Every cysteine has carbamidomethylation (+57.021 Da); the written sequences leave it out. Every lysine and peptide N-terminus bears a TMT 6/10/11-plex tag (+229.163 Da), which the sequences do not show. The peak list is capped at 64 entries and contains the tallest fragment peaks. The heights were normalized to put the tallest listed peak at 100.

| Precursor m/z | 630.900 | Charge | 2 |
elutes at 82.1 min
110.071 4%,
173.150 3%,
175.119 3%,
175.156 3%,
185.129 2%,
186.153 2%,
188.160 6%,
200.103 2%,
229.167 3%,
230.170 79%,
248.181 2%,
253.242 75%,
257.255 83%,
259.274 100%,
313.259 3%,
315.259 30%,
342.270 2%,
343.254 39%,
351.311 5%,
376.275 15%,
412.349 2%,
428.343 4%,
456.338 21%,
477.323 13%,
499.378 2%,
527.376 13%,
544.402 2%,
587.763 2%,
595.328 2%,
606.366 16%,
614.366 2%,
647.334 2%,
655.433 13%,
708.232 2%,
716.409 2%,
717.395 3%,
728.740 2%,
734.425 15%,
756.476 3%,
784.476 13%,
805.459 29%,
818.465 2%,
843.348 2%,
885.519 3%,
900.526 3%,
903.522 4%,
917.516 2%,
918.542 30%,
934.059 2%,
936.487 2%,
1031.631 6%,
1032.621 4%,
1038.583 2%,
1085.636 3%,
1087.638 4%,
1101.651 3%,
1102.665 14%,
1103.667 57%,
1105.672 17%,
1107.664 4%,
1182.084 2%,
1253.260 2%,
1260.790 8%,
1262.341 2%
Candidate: LLAQQ[+0.9840]TK - 99%
PTMs: deamidation on Q5 | Chemical formula: C51[13C]8H103N11[15N]2O16 | Matched intensity: 44% | Backbone bonds with an ion: 6 of 6 | Neutral mass: 1259.785 Da | Order not shown by the fragments: none
Fragment annotation:
  376.275 y1
  477.323 y2
  606.366 y3
  734.425 y4
  805.459 y5
  918.542 y6
  343.254 b1
  456.338 b2
  527.376 b3
  655.433 b4
  784.476 b5
  885.519 b6
  716.409 y4-18
  717.395 y4-17
  900.526 y6-18
  315.259 a1
  428.343 a2
  499.378 a3
  756.476 a5
  1260.790 prec
  230.170 cleaved tag

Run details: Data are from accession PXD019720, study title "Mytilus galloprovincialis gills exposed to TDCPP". Species sampled: Mytilus galloprovincialis. Sample details: run type: fraction series; material: gills; mixed conditions: control, solvent control (acetone) and TDCPP 10 µg/L at 7 and 28 days; extract: high pH reversed-phase peptide fraction; fraction: fraction 5. The protein sample was treated with trypsin for digestion. The instrument in this experiment was LTQ Orbitrap Elite.